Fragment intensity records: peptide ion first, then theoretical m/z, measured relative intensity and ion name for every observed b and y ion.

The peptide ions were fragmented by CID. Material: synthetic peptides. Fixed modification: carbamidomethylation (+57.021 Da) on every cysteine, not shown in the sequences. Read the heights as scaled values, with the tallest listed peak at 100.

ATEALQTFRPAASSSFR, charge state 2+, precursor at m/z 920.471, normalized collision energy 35
(302.135 | 2.0) <b3>
(322.187 | 2.0) <y2>
(373.172 | 5.0) <b4>
(409.219 | 3.0) <y3>
(411.709 | 2.0) <y8(2+)>
(486.256 | 3.0) <b5>
(489.759 | 2.0) <y9(2+)>
(496.251 | 4.0) <y4>
(558.296 | 2.0) <b10(2+)>
(563.294 | 7.0) <y10(2+)>
(583.283 | 5.0) <y5>
(593.814 | 1.0) <b11(2+)>
(613.817 | 4.0) <y11(2+)>
(614.314 | 5.0) <b6>
(629.333 | 2.0) <b12(2+)>
(654.321 | 6.0) <y6>
(677.847 | 2.0) <y12(2+)>
(715.362 | 2.0) <b7>
(716.365 | 3.0) <b14(2+)>
(725.358 | 3.0) <y7>
(734.389 | 7.0) <y13(2+)>
(769.907 | 100.0) <y14(2+)>
(822.410 | 74.0) <y8>
(833.415 | 4.0) <b16(2+)>
(834.429 | 5.0) <y15(2+)>
(862.430 | 2.0) <b8>
(884.952 | 6.0) <y16(2+)>
(978.512 | 2.0) <y9>
(1018.532 | 30.0) <b9>
(1115.584 | 15.0) <b10>
(1125.580 | 2.0) <y10>
(1186.621 | 5.0) <b11>
(1226.628 | 2.0) <y11>
(1257.659 | 7.0) <b12>
(1344.691 | 5.0) <b13>
(1431.723 | 4.0) <b14>
(1518.755 | 5.0) <b15>
(1665.823 | 14.0) <b16>
(1667.850 | 4.0) <y15>

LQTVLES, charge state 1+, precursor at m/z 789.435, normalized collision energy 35
(242.150 | 4.0) <b2>
(343.198 | 5.0) <b3>
(348.177 | 3.0) <y3>
(442.266 | 17.0) <b4>
(447.245 | 4.0) <y4>
(548.293 | 18.0) <y5>
(555.350 | 34.0) <b5>
(676.351 | 2.0) <y6>
(684.393 | 100.0) <b6>

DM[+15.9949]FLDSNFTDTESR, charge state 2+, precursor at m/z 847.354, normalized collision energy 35
(262.151 | 8.0) <y2>
(263.070 | 12.0) <b2>
(391.194 | 10.0) <y3>
(410.138 | 35.0) <b3>
(492.241 | 24.0) <y4>
(523.222 | 26.0) <b4>
(607.268 | 32.0) <y5>
(638.249 | 27.0) <b5>
(708.316 | 61.0) <y6>
(716.323 | 14.0) <y12(2+)>
(725.281 | 11.0) <b6>
(789.841 | 7.0) <y13(2+)>
(839.324 | 9.0) <b7>
(855.384 | 27.0) <y7>
(969.427 | 41.0) <y8>
(986.392 | 29.0) <b8>
(1056.459 | 54.0) <y9>
(1087.440 | 15.0) <b9>
(1171.486 | 100.0) <y10>
(1202.467 | 13.0) <b10>
(1284.570 | 29.0) <y11>
(1303.515 | 7.0) <b11>
(1431.639 | 27.0) <y12>
(1432.557 | 23.0) <b12>
(1519.589 | 3.0) <b13>

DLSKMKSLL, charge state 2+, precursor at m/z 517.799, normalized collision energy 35
(229.118 | 15.0) <b2>
(245.186 | 15.0) <y2>
(288.147 | 2.0) <b5(2+)>
(316.150 | 6.0) <b3>
(332.218 | 3.0) <y3>
(352.194 | 2.0) <b6(2+)>
(360.228 | 3.0) <y6(2+)>
(395.710 | 6.0) <b7(2+)>
(403.744 | 32.0) <y7(2+)>
(444.245 | 27.0) <b4>
(452.252 | 100.0) <b8(2+)>
(460.313 | 65.0) <y4>
(575.286 | 7.0) <b5>
(591.353 | 19.0) <y5>
(703.381 | 11.0) <b6>
(719.448 | 11.0) <y6>
(790.413 | 17.0) <b7>
(806.480 | 34.0) <y7>
(903.497 | 29.0) <b8>

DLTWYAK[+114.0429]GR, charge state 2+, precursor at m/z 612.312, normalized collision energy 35
(229.118 | 7.0) <b2>
(232.140 | 15.0) <y2>
(330.166 | 20.0) <b3>
(447.733 | 16.0) <y6(2+)>
(474.278 | 28.0) <y3>
(496.745 | 5.0) <b7(2+)>
(498.257 | 100.0) <y7(2+)>
(516.245 | 6.0) <b4>
(525.256 | 1.0) <b8(2+)>
(545.315 | 58.0) <y4>
(554.799 | 20.0) <y8(2+)>
(679.309 | 13.0) <b5>
(708.379 | 90.0) <y5>
(750.346 | 8.0) <b6>
(894.458 | 42.0) <y6>
(992.484 | 17.0) <b7>
(995.506 | 13.0) <y7>
(1049.505 | 3.0) <b8>

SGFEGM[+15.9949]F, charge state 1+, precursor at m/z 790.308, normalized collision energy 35
(292.129 | 5.3) <b3>
(313.122 | 24.6) <y2>
(370.143 | 38.6) <y3>
(421.172 | 17.5) <b4>
(478.193 | 12.3) <b5>
(499.186 | 22.8) <y4>
(625.229 | 100.0) <b6>
(646.254 | 49.1) <y5>
(703.276 | 3.5) <y6>

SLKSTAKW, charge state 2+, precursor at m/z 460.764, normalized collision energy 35
(201.123 | 15.0) <b2>
(205.097 | 54.0) <y1>
(329.218 | 6.0) <b3>
(333.192 | 16.0) <y2>
(358.719 | 9.0) <b7(2+)>
(360.706 | 99.0) <y6(2+)>
(404.229 | 9.0) <y3>
(416.250 | 12.0) <b4>
(417.248 | 13.0) <y7(2+)>
(505.277 | 14.0) <y4>
(517.298 | 13.0) <b5>
(588.335 | 49.0) <b6>
(592.309 | 76.0) <y5>
(716.430 | 100.0) <b7>
(720.404 | 51.0) <y6>

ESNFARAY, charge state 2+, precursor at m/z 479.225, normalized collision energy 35
(182.081 | 25.0) <y1>
(217.082 | 44.0) <b2>
(253.118 | 19.0) <y2>
(314.166 | 1.0) <y5(2+)>
(331.125 | 16.0) <b3>
(353.169 | 2.0) <b6(2+)>
(371.188 | 17.0) <y6(2+)>
(388.688 | 7.0) <b7(2+)>
(409.219 | 20.0) <y3>
(549.230 | 6.0) <b5>
(627.325 | 32.0) <y5>
(705.331 | 27.0) <b6>
(741.368 | 100.0) <y6>
(776.369 | 31.0) <b7>

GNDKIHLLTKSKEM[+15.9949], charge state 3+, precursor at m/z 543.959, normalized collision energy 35
(166.053 | 8.9) <y1>
(172.072 | 5.4) <b2>
(287.099 | 7.1) <b3>
(295.096 | 5.4) <y2>
(319.663 | 8.9) <y5(2+)>
(333.172 | 25.0) <b6(2+)>
(370.186 | 16.1) <y6(2+)>
(389.714 | 44.7) <b7(2+)>
(415.194 | 10.7) <b4>
(423.191 | 14.3) <y3>
(426.728 | 26.8) <y7(2+)>
(446.256 | 33.9) <b8(2+)>
(483.270 | 60.7) <y8(2+)>
(496.780 | 21.4) <b9(2+)>
(510.223 | 69.6) <y4>
(528.278 | 21.4) <b5>
(551.800 | 35.7) <y9(2+)>
(560.827 | 19.6) <b10(2+)>
(604.343 | 7.1) <b11(2+)>
(608.342 | 76.8) <y10(2+)>
(638.318 | 35.7) <y5>
(665.337 | 42.8) <b6>
(668.391 | 19.6) <b12(2+)>
(672.389 | 48.2) <y11(2+)>
(729.903 | 64.3) <y12(2+)>
(732.912 | 25.0) <b13(2+)>
(739.365 | 100.0) <y6>
(778.421 | 23.2) <b7>
(786.924 | 7.1) <y13(2+)>
(852.450 | 42.8) <y7>
(891.505 | 14.3) <b8>
(965.534 | 7.1) <y8>
(992.552 | 8.9) <b9>

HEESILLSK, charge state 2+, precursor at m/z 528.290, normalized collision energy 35
(234.145 | 29.0) <y2>
(267.109 | 36.0) <b2>
(347.229 | 18.0) <y3>
(355.179 | 3.0) <b6(2+)>
(396.151 | 5.0) <b3>
(411.721 | 2.0) <b7(2+)>
(455.237 | 4.0) <b8(2+)>
(460.313 | 11.0) <y4>
(483.183 | 3.0) <b4>
(573.397 | 4.0) <y5>
(596.267 | 12.0) <b5>
(660.429 | 19.0) <y6>
(709.352 | 46.0) <b6>
(789.472 | 100.0) <y7>
(822.436 | 48.0) <b7>
(909.468 | 17.0) <b8>
(918.514 | 70.0) <y8>

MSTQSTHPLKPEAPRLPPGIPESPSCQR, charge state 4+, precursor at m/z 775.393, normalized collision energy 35
(324.150 | 2.0) <y5(2+)>
(367.666 | 2.0) <y6(2+)>
(463.208 | 2.0) <y3>
(480.714 | 35.0) <y8(2+)>
(537.256 | 1.0) <y9(2+)>
(550.240 | 2.0) <y4>
(556.282 | 2.0) <b10(2+)>
(592.314 | 1.0) <b16(3+)>
(647.293 | 16.0) <y5>
(657.016 | 2.0) <b18(3+)>
(662.819 | 4.0) <y12(2+)>
(669.330 | 3.0) <b12(2+)>
(676.023 | 4.0) <b19(3+)>
(704.848 | 7.0) <b13(2+)>
(706.037 | 3.0) <y19(3+)>
(713.717 | 33.0) <b20(3+)>
(719.361 | 3.0) <y13(2+)>
(734.325 | 20.0) <y6>
(743.732 | 4.0) <y20(3+)>
(746.068 | 5.0) <b21(3+)>
(753.375 | 3.0) <b14(2+)>
(789.083 | 2.0) <b22(3+)>
(797.412 | 1.0) <y14(2+)>
(818.093 | 2.0) <b23(3+)>
(821.769 | 4.0) <y22(3+)>
(831.425 | 2.0) <b15(2+)>
(845.938 | 3.0) <y15(2+)>
(850.444 | 1.0) <b24(3+)>
(855.452 | 4.0) <y23(3+)>
(863.368 | 6.0) <y7>
(870.377 | 2.0) <b8>
(879.455 | 2.0) <b25(3+)>
(881.457 | 3.0) <y16(2+)>
(884.462 | 13.0) <y24(3+)>
(887.967 | 2.0) <b16(2+)>
(927.148 | 9.0) <y25(3+)>
(932.798 | 2.0) <b26(3+)>
(945.978 | 2.0) <y17(2+)>
(960.420 | 21.0) <y8>
(975.485 | 1.0) <b27(3+)>
(983.461 | 3.0) <b9>
(985.020 | 4.0) <b18(2+)>
(989.842 | 12.0) <y27(3+)>
(994.505 | 10.0) <y18(2+)>
(1013.531 | 14.0) <b19(2+)>
(1058.552 | 2.0) <y19(2+)>
(1070.073 | 100.0) <b20(2+)>
(1073.504 | 2.0) <y9>
(1111.556 | 3.0) <b10>
(1163.620 | 2.0) <y21(2+)>
(1183.120 | 2.0) <b22(2+)>
(1226.636 | 1.0) <b23(2+)>

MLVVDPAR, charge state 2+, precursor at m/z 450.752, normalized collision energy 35
(245.132 | 45.0) <b2>
(246.156 | 5.0) <y2>
(328.690 | 6.0) <y6(2+)>
(343.209 | 18.0) <y3>
(344.200 | 37.0) <b3>
(385.232 | 2.0) <y7(2+)>
(443.269 | 10.0) <b4>
(458.236 | 18.0) <y4>
(557.304 | 60.0) <y5>
(558.296 | 22.0) <b5>
(656.373 | 100.0) <y6>
(769.457 | 8.0) <y7>

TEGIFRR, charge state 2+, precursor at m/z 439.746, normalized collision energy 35
(175.119 | 14.0) <y1>
(231.098 | 10.0) <b2>
(288.119 | 8.0) <b3>
(296.190 | 2.0) <y4(2+)>
(324.701 | 100.0) <y5(2+)>
(331.220 | 2.0) <y2>
(389.222 | 6.0) <y6(2+)>
(401.203 | 5.0) <b4>
(478.288 | 7.0) <y3>
(591.373 | 1.0) <y4>
(648.394 | 6.0) <y5>
(704.373 | 10.0) <b6>

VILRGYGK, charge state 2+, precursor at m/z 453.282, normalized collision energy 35
(147.113 | 5.0) <y1>
(204.134 | 7.0) <y2>
(213.160 | 12.0) <b2>
(270.187 | 1.0) <b5(2+)>
(347.206 | 14.0) <y6(2+)>
(367.198 | 2.0) <y3>
(403.748 | 38.0) <y7(2+)>
(424.219 | 11.0) <y4>
(482.345 | 7.0) <b4>
(539.366 | 3.0) <b5>
(580.320 | 10.0) <y5>
(693.404 | 100.0) <y6>
(702.430 | 22.0) <b6>
(759.451 | 29.0) <b7>
(806.488 | 11.0) <y7>